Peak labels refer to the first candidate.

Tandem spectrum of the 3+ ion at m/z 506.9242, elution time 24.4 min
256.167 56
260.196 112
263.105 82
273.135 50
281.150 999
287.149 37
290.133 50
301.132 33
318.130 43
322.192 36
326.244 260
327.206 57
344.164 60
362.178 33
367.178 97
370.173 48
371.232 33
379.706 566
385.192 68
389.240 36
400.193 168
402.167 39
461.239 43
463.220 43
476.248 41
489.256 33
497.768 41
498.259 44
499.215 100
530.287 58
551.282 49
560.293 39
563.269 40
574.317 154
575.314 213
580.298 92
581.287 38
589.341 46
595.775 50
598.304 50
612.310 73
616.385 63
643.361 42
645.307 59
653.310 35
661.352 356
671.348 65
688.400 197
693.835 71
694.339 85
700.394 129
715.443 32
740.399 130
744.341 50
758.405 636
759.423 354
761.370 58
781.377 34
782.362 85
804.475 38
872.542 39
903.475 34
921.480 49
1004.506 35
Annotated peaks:
* 260.20 = y2
* 389.24 = y3
* 574.32 = y5
* 661.35 = y6
* 758.41 = y7
* 379.71 = y7 2+
* 921.48 = y8
* 461.24 = y8 2+
* 560.29 = y10 2+
* 400.19 = b3
* 598.30 = b5
* 761.37 = b6
* 371.23 = y3-H2O
* 740.40 = y7-H2O
* 903.48 = y8-H2O
* 1004.51 = y9-H2O
* 551.28 = y10-H2O 2+
* 580.30 = b5-H2O
* 744.34 = b6-NH3
* 370.17 = internal PSGQ
* 499.22 = internal PSGQE
Ranked matches:
- VNWPTYPSGQELK (99%)
PTMs: none | Chemical formula: C70H103N17O21 | Precursor error: -0.4 ppm | Share of listed intensity explained: 41% | Cleavages seen: 7 of 12 | Organism: Myxococcus xanthus

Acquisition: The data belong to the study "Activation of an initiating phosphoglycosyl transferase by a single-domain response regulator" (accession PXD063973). Species of origin: Myxococcus xanthus DK 1622. The sample: strain: DK1622 background; material: cells. The digest was prepared with trypsin. The peptide ions were fragmented by HCD; the mass spectrometer was Orbitrap Exploris 480.